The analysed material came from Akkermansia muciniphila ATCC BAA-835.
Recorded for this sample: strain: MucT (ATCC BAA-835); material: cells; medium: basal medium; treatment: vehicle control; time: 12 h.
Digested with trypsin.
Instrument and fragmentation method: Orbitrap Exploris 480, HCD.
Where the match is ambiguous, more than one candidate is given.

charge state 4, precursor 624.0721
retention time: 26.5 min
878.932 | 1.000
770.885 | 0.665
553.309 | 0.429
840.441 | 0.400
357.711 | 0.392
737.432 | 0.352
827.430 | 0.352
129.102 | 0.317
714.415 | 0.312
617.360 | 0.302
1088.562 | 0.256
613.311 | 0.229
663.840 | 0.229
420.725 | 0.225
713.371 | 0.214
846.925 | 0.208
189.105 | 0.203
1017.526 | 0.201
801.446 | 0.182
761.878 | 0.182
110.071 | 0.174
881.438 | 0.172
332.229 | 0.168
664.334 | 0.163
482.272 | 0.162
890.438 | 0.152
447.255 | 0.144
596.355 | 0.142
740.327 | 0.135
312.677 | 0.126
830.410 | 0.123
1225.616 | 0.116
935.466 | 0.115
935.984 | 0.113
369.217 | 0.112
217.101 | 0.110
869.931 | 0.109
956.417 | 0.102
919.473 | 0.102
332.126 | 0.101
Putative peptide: LRPDAAICIDVTHATDSPGLDKGK
Probability: 90%
Chemical formula: C106H177N31O36S | Mass error: -4.0 ppm | Cleavages seen: 16 of 23 | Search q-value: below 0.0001 | Protein's organism: Akkermansia muciniphila | Residues whose order the peaks leave open: L1-D4, T15-D16, G19-L20, K22-K24
Marked peaks: 110.071 [immonium H]; 129.102 [y1-H2O]; 189.105 [IC-CO internal]; 217.101 [IC internal]; 312.677 [b6++]; 332.126 [CID internal]; 332.229 [y3]; 357.711 [y7++]; 369.217 [b7++]; 420.725 [b8++]; 447.255 [y4]; 482.272 [b4]; 553.309 [b5]; 613.311 [y12++]; 617.360 [y6]; 663.840 [y13++]; 713.371 [y14++]; 714.415 [y7]; 737.432 [b7]; 761.878 [y15-H2O++]; 770.885 [y15++]; 801.446 [y8]; 827.430 [y16++]; 840.441 [b8]; 846.925 [b16++]; 869.931 [y17-H2O++]; 878.932 [y17++]; 881.438 [b17-H2O++]; 890.438 [b17++]; 935.466 [y18++]; 1017.526 [y10]; 1088.562 [y11]; 1225.616 [y12]